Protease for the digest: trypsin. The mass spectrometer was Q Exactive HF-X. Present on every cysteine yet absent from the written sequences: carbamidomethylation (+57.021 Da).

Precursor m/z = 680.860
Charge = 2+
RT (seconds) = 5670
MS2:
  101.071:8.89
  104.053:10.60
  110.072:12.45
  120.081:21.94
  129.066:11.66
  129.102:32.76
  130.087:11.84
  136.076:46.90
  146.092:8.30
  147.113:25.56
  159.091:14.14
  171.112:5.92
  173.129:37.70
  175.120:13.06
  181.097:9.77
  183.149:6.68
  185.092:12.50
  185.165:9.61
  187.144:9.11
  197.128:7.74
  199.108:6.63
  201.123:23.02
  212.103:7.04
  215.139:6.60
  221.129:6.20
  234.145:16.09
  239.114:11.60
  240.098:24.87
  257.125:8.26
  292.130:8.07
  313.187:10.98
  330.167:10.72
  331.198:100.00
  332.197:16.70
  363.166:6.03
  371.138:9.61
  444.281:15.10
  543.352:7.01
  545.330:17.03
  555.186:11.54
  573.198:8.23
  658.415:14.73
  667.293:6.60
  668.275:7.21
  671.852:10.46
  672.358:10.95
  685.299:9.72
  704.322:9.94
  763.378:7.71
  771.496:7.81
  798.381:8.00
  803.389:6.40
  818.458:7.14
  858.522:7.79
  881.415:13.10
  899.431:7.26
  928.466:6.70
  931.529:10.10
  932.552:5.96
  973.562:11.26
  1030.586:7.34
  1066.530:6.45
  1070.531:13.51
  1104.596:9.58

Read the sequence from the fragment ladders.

The neutral mass of the precursor (m/z 680.860, 2+) is 1359.705 Da.

y series from the C-terminal end, starting value H2O + H+ (19.018):
y1 147.113: +128.095 = K
y2 234.145: +87.032 = S
y3 331.198: +97.053 = P
y4 444.281: +113.083 = L/I
y5 545.330: +101.049 = T
y6 658.415: +113.085 = L/I
y7 771.496: +113.081 = L/I
y8 858.522: +87.026 = S
y9 973.562: +115.040 = D
y10 1104.596: +131.034 = M
From the final y ion to the whole peptide (MH+): 256.12 = a gap consistent with Q + Q

Partial sequence: {256.12}MDSLLTLPSK. L is written for L/I.

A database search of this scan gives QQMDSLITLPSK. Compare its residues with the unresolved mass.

QQ accounts for the 256.12 gap (calc. 256.117).
The whole peptide comes to 1359.707 Da, against 1359.705 measured.

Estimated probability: 99%
Peak labels: 147.113: y1; 234.145: y2; 331.198: y3; 444.281: y4; 545.330: y5; 658.415: y6; 771.496: y7; 858.522: y8; 973.562: y9; 1104.596: y10; 257.125: b2; 129.102: y1-H2O; 130.087: y1-NH3; 313.187: y3-H2O; 239.114: b2-H2O; 240.098: b2-NH3; 371.138: b3-NH3; 573.198: b5-NH3; 685.299: b6-H2O; 798.381: b7-H2O; 899.431: b8-H2O; 101.071: a1; 671.852: prec-H2O(2+); 173.129: int(SL-CO); 185.092: int(PS); 187.144: int(IT-CO); 197.128: int(IT-H2O); 201.123: int(SL); 215.139: int(IT); 104.053: imm(M); 672.358: prec-H2O(2+) 13C